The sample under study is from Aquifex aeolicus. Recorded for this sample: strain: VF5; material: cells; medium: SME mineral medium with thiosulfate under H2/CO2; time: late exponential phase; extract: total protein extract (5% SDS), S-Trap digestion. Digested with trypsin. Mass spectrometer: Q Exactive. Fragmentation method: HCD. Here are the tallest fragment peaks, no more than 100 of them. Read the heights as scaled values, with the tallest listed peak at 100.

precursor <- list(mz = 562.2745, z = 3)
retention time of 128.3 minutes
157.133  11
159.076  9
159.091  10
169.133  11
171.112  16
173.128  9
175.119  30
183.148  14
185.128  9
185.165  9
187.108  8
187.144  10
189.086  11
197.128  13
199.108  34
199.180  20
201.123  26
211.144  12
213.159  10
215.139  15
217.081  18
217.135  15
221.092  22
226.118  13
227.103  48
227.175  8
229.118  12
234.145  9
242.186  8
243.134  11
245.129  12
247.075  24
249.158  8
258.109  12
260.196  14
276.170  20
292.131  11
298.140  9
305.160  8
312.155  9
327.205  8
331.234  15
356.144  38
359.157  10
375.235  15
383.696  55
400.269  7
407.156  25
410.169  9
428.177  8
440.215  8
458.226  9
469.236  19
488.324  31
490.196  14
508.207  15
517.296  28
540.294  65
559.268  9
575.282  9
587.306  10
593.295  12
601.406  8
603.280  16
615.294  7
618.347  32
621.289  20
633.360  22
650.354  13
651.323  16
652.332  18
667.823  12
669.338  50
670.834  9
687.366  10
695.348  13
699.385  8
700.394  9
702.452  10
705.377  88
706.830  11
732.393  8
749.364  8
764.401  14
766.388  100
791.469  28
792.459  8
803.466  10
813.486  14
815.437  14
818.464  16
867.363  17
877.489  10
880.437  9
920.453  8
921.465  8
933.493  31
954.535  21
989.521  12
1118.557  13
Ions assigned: 221.092 = b2+ | 242.186 = y2-H2O+ | 258.109 = GEA internal | 260.196 = y2+ | 292.131 = b3+ | 331.234 = y3+ | 359.157 = TGEA internal | 407.156 = b4+ | 490.196 = b5-H2O+ | 508.207 = b5+ | 517.296 = y5+ | 593.295 = a6+ | 603.280 = b6-H2O+ | 618.347 = y6+ | 621.289 = b6+ | 687.366 = y7-H2O+ | 705.377 = y7+ | 818.464 = y8+ | 867.363 = b8+ | 933.493 = y9+
ID: YGADTIMDLSTGEAIK
Match confidence: 0.99
Formula: C72H117N17O27S
Monoisotopic mass: 1683.8026 Da
Precursor error: -0.5 ppm
Source protein: Phosphomethylpyrimidine synthase (thiC, O67259)
Location: 104-119
Precursor neutral mass: 1683.802 Da
Likely co-fragmented peptide: FKPEELATPEAFFR, 3+, precursor 561.29. Ions: 175.119 = y1+ | 276.170 = b2+ | 540.294 = y4+ | 669.338 = y5+ | 766.388 = y6+ | 815.437 = b7+